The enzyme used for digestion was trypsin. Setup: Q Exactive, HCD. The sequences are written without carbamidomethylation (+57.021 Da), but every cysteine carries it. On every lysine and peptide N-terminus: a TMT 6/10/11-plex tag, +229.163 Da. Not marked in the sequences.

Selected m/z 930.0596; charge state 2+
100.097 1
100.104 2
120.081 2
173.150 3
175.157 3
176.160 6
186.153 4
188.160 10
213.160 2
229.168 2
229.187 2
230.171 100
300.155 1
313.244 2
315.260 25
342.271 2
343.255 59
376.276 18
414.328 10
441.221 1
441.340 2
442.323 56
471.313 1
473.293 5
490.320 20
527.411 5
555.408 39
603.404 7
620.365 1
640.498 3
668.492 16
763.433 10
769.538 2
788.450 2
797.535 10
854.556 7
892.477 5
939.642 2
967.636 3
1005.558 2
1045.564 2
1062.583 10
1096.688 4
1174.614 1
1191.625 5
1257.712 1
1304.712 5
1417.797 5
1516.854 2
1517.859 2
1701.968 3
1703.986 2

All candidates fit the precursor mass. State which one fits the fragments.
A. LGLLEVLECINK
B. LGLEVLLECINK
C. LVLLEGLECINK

C, i.e. LVLLEGLECINK. Totals of matched b and y ions: 11 for A, 11 for B and 19 for C.

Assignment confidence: 99%
Identified fragments: int. VL (213.16), whole tag (230.17), int. LEG (300.16), a1 (315.26), b1 (343.26), y1 (376.28), a2 (414.33), b2 (442.32), y2-NH3 (473.29), y2 (490.32), a3 (527.41), b3 (555.41), y3 (603.40), a4 (640.50), b4 (668.49), y4 (763.43), a5 (769.54), b5 (797.54), b6 (854.56), y5 (892.48), a7 (939.64), b7 (967.64), y6 (1005.56), y7-NH3 (1045.56), y7 (1062.58), b8 (1096.69), y8 (1191.63), y9 (1304.71), y10 (1417.80), y11 (1516.85), y11 13C (1517.86)